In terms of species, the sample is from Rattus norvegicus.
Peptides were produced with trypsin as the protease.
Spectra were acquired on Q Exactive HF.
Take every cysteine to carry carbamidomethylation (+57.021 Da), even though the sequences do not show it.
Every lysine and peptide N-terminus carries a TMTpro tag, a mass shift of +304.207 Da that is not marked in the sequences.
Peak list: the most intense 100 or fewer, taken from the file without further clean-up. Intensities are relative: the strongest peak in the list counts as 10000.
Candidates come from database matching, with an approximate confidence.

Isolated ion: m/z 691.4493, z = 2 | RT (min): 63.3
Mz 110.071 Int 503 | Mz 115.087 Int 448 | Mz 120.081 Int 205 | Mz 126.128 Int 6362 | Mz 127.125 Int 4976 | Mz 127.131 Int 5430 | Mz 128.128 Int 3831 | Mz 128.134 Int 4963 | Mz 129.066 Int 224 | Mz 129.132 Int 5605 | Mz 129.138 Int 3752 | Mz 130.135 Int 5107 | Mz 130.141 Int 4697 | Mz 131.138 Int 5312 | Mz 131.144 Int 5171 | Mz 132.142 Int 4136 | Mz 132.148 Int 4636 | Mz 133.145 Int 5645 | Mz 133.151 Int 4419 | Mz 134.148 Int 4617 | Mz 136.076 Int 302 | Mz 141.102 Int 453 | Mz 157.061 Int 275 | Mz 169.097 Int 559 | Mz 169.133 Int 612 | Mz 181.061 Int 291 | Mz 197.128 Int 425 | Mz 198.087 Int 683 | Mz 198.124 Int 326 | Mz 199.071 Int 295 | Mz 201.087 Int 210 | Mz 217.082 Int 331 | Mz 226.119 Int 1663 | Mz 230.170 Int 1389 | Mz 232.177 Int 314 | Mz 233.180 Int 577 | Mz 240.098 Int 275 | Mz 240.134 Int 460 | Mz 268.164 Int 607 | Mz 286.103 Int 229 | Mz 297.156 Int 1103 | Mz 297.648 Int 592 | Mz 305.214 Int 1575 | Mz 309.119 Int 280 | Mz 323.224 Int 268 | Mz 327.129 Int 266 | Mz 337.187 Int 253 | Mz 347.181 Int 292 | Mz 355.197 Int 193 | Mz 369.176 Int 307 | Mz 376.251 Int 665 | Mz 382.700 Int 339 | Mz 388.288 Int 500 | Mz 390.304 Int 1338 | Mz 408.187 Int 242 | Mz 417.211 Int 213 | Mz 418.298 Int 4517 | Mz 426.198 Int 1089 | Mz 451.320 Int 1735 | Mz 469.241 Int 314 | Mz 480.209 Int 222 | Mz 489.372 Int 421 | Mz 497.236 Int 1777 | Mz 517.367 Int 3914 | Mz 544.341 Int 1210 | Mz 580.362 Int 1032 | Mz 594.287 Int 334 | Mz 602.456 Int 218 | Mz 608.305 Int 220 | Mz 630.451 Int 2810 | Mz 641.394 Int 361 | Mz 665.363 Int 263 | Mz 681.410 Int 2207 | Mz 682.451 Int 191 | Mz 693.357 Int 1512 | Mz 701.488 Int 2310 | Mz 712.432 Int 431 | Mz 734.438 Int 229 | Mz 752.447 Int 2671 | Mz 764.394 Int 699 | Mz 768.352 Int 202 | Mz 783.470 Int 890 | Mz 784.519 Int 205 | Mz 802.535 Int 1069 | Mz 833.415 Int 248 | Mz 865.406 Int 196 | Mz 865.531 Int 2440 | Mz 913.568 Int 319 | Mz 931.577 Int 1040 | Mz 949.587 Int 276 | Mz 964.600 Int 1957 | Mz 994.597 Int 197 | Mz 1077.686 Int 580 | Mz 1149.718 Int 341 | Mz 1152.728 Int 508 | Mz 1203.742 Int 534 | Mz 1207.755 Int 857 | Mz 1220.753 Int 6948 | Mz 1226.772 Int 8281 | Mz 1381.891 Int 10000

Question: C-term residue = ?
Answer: The residue is lysine (K).

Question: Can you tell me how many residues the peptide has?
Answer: 7 residues in total.

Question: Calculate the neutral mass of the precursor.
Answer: The neutral mass is 1380.884 Da, from (m/z − 1.00728) × 2.

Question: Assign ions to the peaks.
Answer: 451.320 y1, 580.362 y2, 681.410 y3, 752.447 y4, 865.531 y5, 964.600 y6, 418.298 b1, 517.367 b2, 630.451 b3, 701.488 b4, 802.535 b5, 931.577 b6, 734.438 y4-H2O, 784.519 b5-H2O, 913.568 b6-H2O, 390.304 a1, 489.372 a2, 602.456 a3, 1381.891 parent, 305.214 cleaved tag, 126.128 tag reporter, 127.125 tag reporter, 127.131 tag reporter, 128.128 tag reporter, 128.134 tag reporter, 129.132 tag reporter, 129.138 tag reporter, 130.135 tag reporter, 130.141 tag reporter, 131.138 tag reporter, 131.144 tag reporter, 132.142 tag reporter, 132.148 tag reporter, 133.145 tag reporter, 133.151 tag reporter, 134.148 tag reporter

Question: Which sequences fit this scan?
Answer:
  LVLATEK	99%

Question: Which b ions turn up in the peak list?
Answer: b1, b2, b3, b4, b5 and b6.

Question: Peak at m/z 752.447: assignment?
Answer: The peak at m/z 752.447 comes from y4, that is, the last 4 residues (ATEK), charge 1+.

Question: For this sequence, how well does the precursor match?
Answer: From the calculated m/z, 691.4491, an error of +0.2 ppm follows.

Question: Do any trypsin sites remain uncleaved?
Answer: None present.